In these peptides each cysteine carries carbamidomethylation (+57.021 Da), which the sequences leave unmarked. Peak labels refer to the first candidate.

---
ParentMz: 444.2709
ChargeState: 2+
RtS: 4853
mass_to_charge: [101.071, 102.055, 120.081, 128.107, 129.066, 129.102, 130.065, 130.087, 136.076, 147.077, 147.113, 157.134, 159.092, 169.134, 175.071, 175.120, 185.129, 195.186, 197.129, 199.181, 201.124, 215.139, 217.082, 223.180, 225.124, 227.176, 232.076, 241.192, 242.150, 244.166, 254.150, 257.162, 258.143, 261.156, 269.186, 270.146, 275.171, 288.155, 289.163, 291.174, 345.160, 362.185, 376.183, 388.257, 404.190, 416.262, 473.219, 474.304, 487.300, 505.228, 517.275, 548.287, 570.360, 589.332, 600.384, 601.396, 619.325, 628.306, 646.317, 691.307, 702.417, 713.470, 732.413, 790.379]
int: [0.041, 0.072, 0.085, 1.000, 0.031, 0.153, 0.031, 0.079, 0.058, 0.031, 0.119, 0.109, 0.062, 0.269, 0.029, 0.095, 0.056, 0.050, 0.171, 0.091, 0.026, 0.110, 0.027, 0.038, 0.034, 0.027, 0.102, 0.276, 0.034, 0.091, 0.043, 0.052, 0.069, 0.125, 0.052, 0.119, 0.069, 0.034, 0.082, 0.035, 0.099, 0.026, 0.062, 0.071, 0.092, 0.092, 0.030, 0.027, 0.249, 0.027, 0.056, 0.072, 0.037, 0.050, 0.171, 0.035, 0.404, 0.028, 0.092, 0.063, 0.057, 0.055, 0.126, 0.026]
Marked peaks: 175.120 y1 +R | 416.262 y4 +ALG | 487.300 y5 +A | 600.384 y6 +L | 713.470 y7 +L | 175.071 b2 +SS | 288.155 b3 +L | 270.146 b3-H2O | 147.077 a2
Best candidate: SSLLAALGR [0.90]
Chemical formula: C38H70N12O12 | Theoretical neutral mass: 886.5236 Da | Share of listed intensity explained: 14% | Protein: ATP-binding cassette sub-family F member 2 (732866, Q1HQD2) | Location: 123-131 | Taxon: Bombyx mori | Measured neutral mass: 886.527 Da | Residues whose order the peaks leave open: A6-G8

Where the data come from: The sample is from Bombyx mori. Sample conditions: material: whole animal; time: pupa, day 3 post-pupation; stage: pupa. Digestion was done with trypsin. The spectra come from Orbitrap Exploris 480, and fragmentation was by HCD.